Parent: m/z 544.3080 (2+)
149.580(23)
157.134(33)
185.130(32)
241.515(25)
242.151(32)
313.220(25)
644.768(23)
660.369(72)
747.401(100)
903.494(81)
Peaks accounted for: y6 at 660.369; y7 at 747.401; y9 at 903.494; b2 at 185.130; b3 at 242.151; a2 at 157.134
Interpretation: LAGVSPTTVSR (very likely)
Formula: C46H82N14O16; Monoisotopic mass: 1086.6033 Da; Mass error: -1.7 ppm; Matched intensity: 79%; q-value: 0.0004; Source protein: Sucrose operon repressor (scrR, A0A0H2ZNG0); Residues: 11-21; Neutral mass: 1086.601 Da; Order taken from the database: L1-A2, P6-R11

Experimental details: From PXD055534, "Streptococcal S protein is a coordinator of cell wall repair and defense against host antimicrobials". Species: Streptococcus pneumoniae D39. Conditions of this sample: strain: D39; material: cell lysate; medium: C+Y medium; time: exponential phase (OD600 0.2); extract: GFP-Trap pull-down. Digestion was done with trypsin. The spectra were recorded on Orbitrap Exploris 480.